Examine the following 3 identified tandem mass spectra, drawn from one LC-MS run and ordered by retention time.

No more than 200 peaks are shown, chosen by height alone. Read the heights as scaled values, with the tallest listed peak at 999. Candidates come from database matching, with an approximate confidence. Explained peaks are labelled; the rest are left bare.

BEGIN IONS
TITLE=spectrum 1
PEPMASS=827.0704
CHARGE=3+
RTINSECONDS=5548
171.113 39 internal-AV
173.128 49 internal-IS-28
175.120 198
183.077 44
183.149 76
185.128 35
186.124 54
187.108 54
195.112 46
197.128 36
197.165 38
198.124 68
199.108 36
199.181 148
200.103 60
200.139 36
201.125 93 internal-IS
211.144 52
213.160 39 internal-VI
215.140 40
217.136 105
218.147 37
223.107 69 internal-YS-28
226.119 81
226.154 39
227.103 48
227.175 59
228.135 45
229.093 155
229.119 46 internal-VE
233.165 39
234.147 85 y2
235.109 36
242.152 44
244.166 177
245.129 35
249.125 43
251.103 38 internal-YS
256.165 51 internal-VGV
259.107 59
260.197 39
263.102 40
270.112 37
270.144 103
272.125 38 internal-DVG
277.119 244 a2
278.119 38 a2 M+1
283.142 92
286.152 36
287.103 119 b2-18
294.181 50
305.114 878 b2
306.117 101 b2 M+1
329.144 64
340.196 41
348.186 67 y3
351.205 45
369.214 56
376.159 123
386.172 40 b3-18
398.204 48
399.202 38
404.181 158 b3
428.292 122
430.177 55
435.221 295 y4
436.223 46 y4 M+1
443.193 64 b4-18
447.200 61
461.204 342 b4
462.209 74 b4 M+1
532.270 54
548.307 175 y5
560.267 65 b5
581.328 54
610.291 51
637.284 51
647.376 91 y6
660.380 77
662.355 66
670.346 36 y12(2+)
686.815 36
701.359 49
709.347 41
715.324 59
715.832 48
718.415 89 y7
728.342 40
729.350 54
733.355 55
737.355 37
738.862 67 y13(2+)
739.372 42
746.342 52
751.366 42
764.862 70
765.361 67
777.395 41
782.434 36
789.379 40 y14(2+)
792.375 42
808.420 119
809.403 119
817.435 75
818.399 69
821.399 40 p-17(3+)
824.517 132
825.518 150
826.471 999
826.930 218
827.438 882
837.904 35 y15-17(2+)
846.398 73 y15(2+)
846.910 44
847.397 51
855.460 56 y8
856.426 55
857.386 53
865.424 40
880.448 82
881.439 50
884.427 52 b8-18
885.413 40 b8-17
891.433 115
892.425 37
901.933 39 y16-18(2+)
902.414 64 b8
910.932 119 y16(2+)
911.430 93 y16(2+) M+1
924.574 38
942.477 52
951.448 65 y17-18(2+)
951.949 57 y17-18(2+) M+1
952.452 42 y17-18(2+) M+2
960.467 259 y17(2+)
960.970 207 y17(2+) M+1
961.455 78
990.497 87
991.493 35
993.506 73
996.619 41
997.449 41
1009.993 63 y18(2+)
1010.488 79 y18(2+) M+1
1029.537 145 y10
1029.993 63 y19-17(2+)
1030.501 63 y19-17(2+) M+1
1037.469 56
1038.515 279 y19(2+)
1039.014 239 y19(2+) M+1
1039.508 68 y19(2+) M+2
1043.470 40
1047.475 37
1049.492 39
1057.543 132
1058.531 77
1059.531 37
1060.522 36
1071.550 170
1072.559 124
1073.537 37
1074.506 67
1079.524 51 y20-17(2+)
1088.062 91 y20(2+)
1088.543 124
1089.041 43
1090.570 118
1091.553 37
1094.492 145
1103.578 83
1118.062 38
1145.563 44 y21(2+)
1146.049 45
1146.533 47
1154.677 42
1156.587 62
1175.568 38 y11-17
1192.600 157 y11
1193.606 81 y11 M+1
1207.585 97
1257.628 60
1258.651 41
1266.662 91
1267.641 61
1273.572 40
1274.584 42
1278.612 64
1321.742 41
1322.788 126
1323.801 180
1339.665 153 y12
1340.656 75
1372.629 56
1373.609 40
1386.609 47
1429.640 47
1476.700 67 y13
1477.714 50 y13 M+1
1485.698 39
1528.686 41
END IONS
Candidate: [+42.0106]-FDVGVVENTHFYSSHAVISNSK
ID confidence: 0.85
Runners-up: other (prob. 0.15)

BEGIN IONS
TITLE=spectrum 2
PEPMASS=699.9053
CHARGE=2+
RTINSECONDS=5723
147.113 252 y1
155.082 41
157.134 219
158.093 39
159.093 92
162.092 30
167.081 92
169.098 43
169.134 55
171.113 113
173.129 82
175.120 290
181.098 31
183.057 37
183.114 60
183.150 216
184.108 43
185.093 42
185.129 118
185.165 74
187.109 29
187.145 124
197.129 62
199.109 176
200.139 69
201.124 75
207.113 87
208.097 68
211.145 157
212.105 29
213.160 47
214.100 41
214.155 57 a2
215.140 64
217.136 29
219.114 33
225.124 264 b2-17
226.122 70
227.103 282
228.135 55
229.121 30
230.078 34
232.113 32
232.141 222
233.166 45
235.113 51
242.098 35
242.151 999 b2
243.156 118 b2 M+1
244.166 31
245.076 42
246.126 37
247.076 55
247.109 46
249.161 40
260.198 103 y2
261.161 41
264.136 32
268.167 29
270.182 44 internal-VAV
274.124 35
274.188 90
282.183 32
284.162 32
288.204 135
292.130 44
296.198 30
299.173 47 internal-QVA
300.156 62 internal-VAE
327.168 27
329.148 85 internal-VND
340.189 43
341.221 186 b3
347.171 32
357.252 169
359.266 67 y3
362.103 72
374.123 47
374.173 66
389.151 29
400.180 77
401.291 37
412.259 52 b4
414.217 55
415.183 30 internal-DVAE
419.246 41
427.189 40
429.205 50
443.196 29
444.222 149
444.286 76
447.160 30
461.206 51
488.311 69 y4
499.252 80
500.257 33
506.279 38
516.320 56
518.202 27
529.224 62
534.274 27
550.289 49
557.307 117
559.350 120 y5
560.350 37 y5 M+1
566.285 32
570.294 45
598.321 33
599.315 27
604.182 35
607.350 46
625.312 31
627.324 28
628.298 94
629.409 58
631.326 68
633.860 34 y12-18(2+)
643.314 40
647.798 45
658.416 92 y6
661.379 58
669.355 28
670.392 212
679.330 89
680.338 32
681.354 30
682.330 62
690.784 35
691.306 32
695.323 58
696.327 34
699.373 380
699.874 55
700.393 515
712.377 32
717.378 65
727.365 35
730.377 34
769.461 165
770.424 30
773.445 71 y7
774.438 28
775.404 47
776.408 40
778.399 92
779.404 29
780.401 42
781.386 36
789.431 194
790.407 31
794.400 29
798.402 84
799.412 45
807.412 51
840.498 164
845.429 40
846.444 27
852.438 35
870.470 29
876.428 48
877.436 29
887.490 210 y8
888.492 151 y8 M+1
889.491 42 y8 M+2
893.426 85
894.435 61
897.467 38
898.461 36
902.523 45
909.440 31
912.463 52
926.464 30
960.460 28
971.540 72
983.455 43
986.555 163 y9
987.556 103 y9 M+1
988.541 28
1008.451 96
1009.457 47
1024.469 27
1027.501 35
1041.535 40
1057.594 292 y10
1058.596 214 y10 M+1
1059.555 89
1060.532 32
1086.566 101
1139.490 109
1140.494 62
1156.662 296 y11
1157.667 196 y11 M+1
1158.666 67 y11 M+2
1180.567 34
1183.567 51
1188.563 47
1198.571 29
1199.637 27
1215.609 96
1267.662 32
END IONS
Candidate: LQVAVNDVAEVLK via the M+1 peak
ID confidence: 0.99

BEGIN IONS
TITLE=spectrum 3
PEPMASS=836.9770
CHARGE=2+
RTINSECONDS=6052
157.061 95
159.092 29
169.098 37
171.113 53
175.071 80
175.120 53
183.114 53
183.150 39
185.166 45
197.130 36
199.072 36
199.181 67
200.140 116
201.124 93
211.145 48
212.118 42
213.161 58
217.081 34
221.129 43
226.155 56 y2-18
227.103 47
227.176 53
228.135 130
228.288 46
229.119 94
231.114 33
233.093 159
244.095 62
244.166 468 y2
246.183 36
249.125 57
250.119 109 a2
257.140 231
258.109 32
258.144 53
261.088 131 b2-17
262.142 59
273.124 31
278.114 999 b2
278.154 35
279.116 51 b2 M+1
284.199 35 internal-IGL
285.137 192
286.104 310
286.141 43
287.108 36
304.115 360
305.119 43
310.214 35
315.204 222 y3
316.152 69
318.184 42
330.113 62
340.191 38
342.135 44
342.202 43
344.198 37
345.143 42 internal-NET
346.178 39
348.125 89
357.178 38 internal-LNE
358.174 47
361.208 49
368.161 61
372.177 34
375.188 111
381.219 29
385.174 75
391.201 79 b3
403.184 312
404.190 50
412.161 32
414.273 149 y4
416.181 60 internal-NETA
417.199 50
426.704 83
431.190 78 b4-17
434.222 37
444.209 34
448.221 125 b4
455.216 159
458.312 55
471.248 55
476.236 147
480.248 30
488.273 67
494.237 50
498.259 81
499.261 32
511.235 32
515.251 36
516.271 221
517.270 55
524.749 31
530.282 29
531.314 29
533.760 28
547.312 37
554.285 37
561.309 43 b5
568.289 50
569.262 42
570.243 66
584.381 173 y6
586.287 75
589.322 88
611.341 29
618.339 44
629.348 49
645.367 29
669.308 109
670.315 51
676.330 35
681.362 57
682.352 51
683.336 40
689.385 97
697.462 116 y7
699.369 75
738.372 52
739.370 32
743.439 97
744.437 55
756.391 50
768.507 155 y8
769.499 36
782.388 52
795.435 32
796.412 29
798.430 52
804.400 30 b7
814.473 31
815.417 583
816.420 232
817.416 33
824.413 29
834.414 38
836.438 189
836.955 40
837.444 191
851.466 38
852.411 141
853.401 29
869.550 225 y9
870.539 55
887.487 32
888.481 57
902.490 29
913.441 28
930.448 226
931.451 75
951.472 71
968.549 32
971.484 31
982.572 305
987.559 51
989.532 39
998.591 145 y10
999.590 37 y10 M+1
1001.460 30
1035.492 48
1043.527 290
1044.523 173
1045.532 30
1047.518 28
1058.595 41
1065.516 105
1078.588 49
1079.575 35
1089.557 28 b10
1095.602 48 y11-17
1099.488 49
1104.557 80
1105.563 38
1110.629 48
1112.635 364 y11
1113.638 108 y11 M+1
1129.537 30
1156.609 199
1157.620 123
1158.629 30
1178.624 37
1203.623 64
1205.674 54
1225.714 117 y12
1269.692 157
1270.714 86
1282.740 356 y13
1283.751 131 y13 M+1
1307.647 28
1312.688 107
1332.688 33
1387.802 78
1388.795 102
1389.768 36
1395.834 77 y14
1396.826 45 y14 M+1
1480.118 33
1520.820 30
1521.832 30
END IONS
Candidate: YNIGLNETALGIVAPK
ID confidence: 0.90

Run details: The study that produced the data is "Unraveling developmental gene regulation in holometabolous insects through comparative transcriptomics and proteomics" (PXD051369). The sample under study is from Bombyx mori. Digestion protease: trypsin. Note that the data were acquired on Orbitrap Exploris 480 with HCD fragmentation.